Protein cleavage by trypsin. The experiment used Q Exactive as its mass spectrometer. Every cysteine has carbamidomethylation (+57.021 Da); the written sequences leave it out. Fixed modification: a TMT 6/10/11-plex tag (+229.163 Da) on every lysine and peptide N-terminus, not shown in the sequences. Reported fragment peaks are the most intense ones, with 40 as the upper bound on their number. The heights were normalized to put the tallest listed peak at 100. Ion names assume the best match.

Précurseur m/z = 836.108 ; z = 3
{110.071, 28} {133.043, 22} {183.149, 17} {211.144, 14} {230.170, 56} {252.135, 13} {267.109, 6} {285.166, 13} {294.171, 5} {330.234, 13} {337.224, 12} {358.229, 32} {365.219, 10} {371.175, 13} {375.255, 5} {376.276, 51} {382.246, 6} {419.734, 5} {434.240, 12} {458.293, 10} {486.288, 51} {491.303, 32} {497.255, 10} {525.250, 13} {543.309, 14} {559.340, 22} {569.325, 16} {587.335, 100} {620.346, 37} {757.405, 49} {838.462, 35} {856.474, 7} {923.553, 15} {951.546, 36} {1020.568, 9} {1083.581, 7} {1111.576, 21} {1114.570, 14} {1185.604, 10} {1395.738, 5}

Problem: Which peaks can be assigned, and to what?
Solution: y1 (376.276); y2 (491.303); y3 (620.346); y4 (757.405); y5 (856.474); y8 (1114.570); y9 (1185.604); y11 (1395.738); b1 (358.229); b2 (486.288); b3 (587.335); b6 (838.462); b7 (951.546); b8 (1111.576); y5-H2O++ (419.734); b3-H2O (569.325); a1 (330.234); a2 (458.293); a3 (559.340); a7 (923.553); a8 (1083.581); int(PL-CO) (183.149); int(PL) (211.144); int(PPG) (252.135); int(HE) (267.109); int(PPGL) (365.219); int(LCP) (371.175); int(PPGLC) (525.250); H immonium (110.071); C(cam) immonium (133.043); tag ion (230.170)

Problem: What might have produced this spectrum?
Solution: QQTPPGLCPLAGNSVHEDK
Estimated confidence: almost certain

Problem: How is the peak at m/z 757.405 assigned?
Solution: That's y4 at m/z 757.405, in other words the last 4 residues (HEDK), charge 1+.

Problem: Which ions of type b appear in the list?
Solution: b1, b2, b3, b6, b7 and b8.

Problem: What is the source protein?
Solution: Oligoribonuclease, mitochondrial (REXO2, Q9Y3B8), residues 130 to 148.

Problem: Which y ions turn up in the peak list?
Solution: y1, y2, y3, y4, y5, y8, y9 and y11.